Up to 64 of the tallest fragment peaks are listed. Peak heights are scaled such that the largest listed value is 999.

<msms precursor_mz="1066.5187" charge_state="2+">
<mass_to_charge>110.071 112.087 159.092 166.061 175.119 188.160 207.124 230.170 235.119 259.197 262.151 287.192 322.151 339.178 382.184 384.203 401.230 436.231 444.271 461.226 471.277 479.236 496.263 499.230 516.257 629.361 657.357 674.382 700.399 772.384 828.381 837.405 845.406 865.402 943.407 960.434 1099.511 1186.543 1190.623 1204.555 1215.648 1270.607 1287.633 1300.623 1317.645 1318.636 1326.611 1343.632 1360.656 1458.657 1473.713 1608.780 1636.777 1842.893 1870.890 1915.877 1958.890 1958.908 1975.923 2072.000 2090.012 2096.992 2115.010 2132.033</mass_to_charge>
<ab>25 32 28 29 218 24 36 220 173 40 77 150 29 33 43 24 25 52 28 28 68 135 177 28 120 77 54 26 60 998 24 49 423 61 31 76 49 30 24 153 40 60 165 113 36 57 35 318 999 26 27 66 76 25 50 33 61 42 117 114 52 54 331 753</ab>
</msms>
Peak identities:
m/z 175.119: y1+
m/z 262.151: y2+
m/z 496.263: y4+
m/z 845.406: y6+
m/z 960.434: y7+
m/z 1360.656: y10+
m/z 287.192: b1+
m/z 471.277: b3+
m/z 657.357: b4+
m/z 772.384: b5+
m/z 1287.633: b9+
m/z 1473.713: b10+
m/z 1636.777: b11+
m/z 1870.890: b13+
m/z 382.184: y3-NH3+
m/z 479.236: y4-NH3+
m/z 828.381: y6-NH3+
m/z 943.407: y7-NH3+
m/z 1099.511: y8-NH3+
m/z 1343.632: y10-NH3+
m/z 1458.657: y11-NH3+
m/z 1270.607: b9-NH3+
m/z 259.197: a1+
m/z 629.361: a4+
m/z 1608.780: a11+
m/z 1842.893: a13+
m/z 2132.033: parent+
m/z 207.124: internal-PH-CO
m/z 235.119: internal-PH
m/z 322.151: internal-PHS
m/z 401.230: internal-PFR
m/z 516.257: internal-DPFR
m/z 865.402: internal-PFRDWY
m/z 110.071: Imm-H
m/z 112.087: Imm-R-NH3
m/z 159.092: Imm-W
m/z 230.170: tag ion
Possible identities:
1. [TMT6plex]-GPSWDPFRDWYPHSR (prob. 0.99)
Mass error: +0.1 ppm | Bonds covered: 10 of 14 | From protein: Heat shock protein beta-1 (HSPB1, P04792) | Protein's organism: Homo sapiens | Order taken from the database: P2-S3, P6-R8, P12-H13

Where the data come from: Species: Homo sapiens. The sample: material: esophageal biopsy; multiplexed: Barrett's esophagus, paired adjacent normal and non-Barrett's control biopsies. Proteolysis was carried out with trypsin. Data acquired on Q Exactive HF-X. Charge deconvolution was applied to those fragments whose charge was readable.